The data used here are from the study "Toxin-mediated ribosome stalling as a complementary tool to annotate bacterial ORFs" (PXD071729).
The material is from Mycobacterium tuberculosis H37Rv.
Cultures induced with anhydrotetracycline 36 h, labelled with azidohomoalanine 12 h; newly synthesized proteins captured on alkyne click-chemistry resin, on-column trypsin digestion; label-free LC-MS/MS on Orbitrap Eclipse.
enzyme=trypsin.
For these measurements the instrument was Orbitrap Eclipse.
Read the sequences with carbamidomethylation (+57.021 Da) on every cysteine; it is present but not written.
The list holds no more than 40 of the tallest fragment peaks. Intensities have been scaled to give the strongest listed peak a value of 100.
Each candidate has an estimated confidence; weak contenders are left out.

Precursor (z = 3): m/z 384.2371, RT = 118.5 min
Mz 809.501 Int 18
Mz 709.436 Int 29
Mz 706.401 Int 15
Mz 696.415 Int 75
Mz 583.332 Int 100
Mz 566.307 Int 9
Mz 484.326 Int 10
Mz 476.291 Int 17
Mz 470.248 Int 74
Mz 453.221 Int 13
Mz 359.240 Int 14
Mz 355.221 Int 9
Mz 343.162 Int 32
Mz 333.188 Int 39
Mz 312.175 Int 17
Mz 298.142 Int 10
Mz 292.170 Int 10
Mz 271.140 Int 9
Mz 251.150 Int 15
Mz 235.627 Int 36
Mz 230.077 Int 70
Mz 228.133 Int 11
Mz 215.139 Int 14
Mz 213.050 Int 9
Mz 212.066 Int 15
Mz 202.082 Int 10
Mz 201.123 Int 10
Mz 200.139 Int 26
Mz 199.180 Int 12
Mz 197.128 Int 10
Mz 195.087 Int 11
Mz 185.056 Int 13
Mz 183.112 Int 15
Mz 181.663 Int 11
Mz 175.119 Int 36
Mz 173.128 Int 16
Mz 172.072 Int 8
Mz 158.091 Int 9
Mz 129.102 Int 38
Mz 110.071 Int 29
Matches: {"LLILDVAHTR": "55%", "none of these": "45%"}
Measured neutral mass: 1149.689 Da
Fragment matches: {"imm. H": 110.07, "y1-NH3+": 158.09, "y1+": 175.12, "a2+": 199.18, "y5++": 292.17, "y5-NH3+": 566.31, "y5+": 583.33}
Probably co-isolated: IDNLLLHGTR/3 at m/z 384.56, with y3+ 333.19, b3+ 343.16, y4+ 470.25, y6+ 696.42, y7+ 809.50